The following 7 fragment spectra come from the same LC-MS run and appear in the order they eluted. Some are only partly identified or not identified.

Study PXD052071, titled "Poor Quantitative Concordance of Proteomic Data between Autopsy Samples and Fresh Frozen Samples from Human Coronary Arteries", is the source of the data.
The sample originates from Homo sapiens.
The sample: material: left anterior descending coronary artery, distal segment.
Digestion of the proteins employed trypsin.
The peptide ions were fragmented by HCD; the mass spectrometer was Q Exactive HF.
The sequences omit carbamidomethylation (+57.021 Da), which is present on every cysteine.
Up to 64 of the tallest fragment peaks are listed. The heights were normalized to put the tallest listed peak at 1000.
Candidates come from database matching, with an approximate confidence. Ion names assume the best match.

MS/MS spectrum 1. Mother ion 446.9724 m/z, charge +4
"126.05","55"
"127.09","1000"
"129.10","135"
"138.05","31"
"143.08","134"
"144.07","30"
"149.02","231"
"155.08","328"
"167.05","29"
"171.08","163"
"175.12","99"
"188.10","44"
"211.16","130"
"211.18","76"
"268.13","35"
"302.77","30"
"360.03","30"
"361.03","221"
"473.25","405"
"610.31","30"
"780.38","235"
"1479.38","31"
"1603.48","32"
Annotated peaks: 175.12 -> y1; 155.08 -> b2; 127.09 -> a2
Call: GPPGPMGPPGLAGPPGESGR (prob. 60%)

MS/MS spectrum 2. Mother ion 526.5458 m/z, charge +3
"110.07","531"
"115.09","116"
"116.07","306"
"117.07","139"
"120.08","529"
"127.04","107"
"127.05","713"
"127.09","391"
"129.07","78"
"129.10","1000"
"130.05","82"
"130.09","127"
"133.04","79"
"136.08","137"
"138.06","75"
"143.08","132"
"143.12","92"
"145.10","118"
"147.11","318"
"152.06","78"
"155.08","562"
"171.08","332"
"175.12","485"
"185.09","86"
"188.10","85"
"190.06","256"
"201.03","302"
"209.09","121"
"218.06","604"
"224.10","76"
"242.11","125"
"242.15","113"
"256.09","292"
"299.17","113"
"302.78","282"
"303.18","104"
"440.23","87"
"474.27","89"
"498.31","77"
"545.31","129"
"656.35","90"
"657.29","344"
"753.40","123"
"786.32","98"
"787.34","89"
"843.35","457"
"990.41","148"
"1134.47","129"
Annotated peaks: 175.12 -> y1; 303.18 -> y2; 440.23 -> y3; 657.29 -> y5; 786.32 -> y6; 843.35 -> y7; 990.41 -> y8; 1134.47 -> y10; 218.06 -> b2; 190.06 -> a2; 224.10 -> internal-PGS-H2O; 242.11 -> internal-PGS; 110.07 -> H immonium; 120.08 -> F immonium; 133.04 -> C(cam) immonium
Call: GCEPGSFGEGCHQR (prob. 99%)
Bonds covered: 9 of 13
Order not fixed by the main ion series: G1-C2, E3-P4, G5-S6, G10-C11

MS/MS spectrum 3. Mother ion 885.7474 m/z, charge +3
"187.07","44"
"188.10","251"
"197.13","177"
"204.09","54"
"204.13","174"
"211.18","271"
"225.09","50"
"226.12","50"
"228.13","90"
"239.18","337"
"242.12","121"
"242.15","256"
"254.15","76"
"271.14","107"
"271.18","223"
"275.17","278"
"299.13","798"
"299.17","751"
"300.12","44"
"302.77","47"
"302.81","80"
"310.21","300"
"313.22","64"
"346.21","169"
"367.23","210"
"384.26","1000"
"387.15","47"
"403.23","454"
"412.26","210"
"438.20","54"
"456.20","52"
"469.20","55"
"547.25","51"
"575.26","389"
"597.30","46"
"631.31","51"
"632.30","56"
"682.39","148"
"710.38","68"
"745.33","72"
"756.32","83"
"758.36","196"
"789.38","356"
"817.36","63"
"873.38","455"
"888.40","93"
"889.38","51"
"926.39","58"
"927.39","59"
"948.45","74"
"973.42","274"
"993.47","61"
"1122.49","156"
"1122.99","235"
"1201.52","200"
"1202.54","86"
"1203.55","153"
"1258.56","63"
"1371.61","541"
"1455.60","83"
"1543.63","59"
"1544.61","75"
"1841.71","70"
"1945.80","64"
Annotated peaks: none
Call: unassigned

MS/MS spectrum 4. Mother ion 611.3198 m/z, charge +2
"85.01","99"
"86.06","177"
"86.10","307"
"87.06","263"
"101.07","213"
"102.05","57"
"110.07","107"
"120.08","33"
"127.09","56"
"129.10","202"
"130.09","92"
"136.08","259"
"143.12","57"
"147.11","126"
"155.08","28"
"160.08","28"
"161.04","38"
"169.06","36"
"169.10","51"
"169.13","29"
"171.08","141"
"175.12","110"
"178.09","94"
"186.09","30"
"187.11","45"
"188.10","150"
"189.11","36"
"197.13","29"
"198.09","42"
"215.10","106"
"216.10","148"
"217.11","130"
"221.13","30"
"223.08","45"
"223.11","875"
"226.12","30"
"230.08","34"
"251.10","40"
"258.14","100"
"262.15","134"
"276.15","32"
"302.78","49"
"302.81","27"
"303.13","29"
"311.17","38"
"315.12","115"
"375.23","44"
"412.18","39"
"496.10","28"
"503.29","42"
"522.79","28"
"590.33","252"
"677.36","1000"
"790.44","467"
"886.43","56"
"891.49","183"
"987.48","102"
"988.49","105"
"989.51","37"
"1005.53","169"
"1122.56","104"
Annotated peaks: none
Call: unassigned

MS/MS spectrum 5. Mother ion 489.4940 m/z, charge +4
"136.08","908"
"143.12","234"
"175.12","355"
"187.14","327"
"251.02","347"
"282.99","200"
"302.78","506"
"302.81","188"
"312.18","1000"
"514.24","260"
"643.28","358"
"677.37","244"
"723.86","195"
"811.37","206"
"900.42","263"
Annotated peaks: 175.12 -> y1; 312.18 -> y2; 514.24 -> y4; 643.28 -> y5; 900.42 -> y8; 143.12 -> a2
Call: IGGDRNDITLSGLESDHR (prob. 90%)
Bonds covered: 5 of 17
Order not fixed by the main ion series: I1-L10, S11-L13, S15-D16

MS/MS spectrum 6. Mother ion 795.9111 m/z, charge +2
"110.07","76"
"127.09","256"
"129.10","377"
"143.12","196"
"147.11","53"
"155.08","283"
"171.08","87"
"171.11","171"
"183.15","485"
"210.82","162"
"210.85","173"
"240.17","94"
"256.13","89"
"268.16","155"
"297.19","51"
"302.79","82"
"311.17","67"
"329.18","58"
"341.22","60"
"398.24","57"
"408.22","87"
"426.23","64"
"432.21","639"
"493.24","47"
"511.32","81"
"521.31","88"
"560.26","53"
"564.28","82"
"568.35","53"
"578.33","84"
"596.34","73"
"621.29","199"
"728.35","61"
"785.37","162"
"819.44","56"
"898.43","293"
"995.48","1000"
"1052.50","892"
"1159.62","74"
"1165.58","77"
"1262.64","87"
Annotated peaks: none
Call: unknown

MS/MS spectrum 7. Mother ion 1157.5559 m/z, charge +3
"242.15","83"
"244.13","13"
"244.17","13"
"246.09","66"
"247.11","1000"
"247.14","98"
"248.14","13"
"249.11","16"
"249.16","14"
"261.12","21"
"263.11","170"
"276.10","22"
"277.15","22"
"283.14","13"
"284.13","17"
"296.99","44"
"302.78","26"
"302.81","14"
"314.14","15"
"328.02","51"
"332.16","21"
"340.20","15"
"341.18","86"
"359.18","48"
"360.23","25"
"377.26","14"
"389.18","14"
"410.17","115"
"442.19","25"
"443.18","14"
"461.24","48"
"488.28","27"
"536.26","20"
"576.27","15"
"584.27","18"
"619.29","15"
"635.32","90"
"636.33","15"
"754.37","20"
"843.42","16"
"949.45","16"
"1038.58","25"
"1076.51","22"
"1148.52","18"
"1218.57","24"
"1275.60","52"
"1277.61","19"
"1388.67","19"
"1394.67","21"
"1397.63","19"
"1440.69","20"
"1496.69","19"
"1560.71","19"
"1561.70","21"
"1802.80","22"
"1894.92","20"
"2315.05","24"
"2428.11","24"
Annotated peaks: 247.11 -> y2; 410.17 -> y3; 636.33 -> y5; 247.14 -> b2; 360.23 -> b3; 488.28 -> b4; 635.32 -> b5; 1076.51 -> b9; 1218.57 -> b11; 1275.60 -> b12; 1388.67 -> b13; 242.15 -> internal-LQ; 249.16 -> internal-LY-CO; 261.12 -> internal-YP; 276.10 -> internal-QM[+15.9949]; 277.15 -> internal-LY; 442.19 -> internal-PSEQ; 536.26 -> internal-FLQM[+15.9949]; 584.27 -> internal-PSEQAA
Call: VFLQM[+15.9949]PSEQAAGLYAGQYVHSSFSGYLLYPM (prob. 90%)
Bonds covered: 11 of 30
Order not fixed by the main ion series: V1-F2, P6-Q9, Y14-Y26, P30-M31